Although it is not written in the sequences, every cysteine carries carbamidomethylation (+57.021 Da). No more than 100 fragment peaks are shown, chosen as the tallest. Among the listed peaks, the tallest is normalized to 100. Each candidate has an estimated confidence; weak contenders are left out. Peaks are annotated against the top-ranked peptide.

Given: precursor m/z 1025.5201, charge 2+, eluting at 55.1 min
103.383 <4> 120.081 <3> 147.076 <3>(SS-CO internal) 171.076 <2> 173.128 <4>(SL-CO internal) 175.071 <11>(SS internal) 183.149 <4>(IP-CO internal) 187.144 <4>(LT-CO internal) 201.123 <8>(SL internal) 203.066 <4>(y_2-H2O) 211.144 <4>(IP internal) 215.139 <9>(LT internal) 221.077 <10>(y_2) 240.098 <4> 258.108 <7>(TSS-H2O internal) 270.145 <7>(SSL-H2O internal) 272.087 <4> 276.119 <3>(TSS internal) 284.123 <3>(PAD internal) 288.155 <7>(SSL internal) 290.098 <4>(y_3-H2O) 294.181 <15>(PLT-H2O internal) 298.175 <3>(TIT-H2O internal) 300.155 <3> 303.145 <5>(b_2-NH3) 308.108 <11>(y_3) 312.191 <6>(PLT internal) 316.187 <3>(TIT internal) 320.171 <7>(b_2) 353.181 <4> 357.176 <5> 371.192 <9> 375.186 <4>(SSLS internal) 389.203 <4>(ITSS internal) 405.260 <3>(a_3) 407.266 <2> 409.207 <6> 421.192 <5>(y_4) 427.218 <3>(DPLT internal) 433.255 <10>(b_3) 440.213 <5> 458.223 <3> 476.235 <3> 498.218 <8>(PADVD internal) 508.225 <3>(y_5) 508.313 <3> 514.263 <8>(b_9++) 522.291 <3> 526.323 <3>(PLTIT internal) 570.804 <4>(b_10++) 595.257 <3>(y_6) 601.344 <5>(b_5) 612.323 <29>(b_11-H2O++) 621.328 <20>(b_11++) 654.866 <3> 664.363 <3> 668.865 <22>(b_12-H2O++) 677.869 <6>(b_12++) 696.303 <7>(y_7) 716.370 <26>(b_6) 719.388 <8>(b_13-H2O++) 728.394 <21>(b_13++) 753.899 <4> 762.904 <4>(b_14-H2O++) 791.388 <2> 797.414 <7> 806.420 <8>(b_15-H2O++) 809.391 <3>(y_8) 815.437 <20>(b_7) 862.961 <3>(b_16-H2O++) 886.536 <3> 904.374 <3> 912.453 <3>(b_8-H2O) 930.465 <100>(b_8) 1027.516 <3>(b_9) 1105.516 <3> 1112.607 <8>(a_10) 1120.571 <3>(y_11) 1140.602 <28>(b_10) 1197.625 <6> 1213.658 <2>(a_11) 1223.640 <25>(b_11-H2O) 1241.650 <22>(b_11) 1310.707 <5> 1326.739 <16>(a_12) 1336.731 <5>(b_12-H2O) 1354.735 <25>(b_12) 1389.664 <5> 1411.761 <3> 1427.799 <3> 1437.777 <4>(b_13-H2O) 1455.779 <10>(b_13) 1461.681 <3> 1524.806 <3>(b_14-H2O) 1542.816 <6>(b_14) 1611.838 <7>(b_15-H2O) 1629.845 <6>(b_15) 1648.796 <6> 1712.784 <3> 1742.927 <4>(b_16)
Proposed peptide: YRIPADVDPLTITSSLSSD - 99%
PTMs: none; Monoisotopic mass: 2049.0266 Da; Precursor mass error: -0.5 ppm; Protein: Alpha-crystallin B chain (CRYAB, P02511); Species: Homo sapiens; Neutral mass: 2049.026 Da; Residues the ladder does not order: Y1-R2, P4-A5, S18-D19

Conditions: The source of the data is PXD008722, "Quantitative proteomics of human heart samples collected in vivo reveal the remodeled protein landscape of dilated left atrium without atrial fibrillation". The sample was prepared from Homo sapiens. The sample: material: right atrium biopsy; clinical group: mitral valve regurgitation; fraction: 11. Protease: trypsin. Setup: Q Exactive, HCD.